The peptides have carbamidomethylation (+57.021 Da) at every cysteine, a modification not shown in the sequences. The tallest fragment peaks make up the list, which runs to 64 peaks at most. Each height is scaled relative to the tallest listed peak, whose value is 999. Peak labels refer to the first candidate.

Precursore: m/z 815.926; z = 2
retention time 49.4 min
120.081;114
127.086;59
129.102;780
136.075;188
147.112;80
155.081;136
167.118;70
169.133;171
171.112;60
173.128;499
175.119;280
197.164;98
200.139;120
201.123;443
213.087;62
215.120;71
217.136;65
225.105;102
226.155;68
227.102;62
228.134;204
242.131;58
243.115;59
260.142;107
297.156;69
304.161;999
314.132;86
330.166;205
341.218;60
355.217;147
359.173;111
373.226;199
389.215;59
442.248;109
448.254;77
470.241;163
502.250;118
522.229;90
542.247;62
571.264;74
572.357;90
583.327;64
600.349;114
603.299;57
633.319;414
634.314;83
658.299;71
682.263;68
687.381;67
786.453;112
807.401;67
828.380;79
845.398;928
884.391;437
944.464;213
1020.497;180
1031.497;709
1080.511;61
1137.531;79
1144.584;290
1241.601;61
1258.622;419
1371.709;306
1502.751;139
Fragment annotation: y1 +R (175.119); y2 +E (304.161); y5 +TID (633.319); y7 +PD (845.398); y8 +V (944.464); y9 +S (1031.497); y10 +L (1144.584); y11 +N (1258.622); y12 +I (1371.709); y13 +M (1502.751); b2 +KM (260.142); b3 +I (373.226); b5 +NL (600.349); b6 +S (687.381); b7 +V (786.453); y11-NH3 (1241.601); b2-H2O (242.131); b2-NH3 (243.115); b3-H2O (355.217); b4-NH3 (470.241); b5-NH3 (583.327); a5 (572.357); int LS-CO (173.128); int IN-CO (200.139); int LS (201.123); int PD (213.087); int IN (228.134); int PDT (314.132); int DTI (330.166); int INL (341.218); int MIN (359.173); int PDTID (542.247)
Call: KMINLSVPDTIDER, 99%
Molecular formula: C69H119N19O24S; Precursor neutral mass: 1629.837 Da

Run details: The specimen is from Homo sapiens. Experimental condition: clinical group: rheumatoid arthritis; material: CD14+ monocytes; treatment: tocilizumab; time: 4 months; method: LC-MS/MS Q Exactive. Fragmentation | HCD.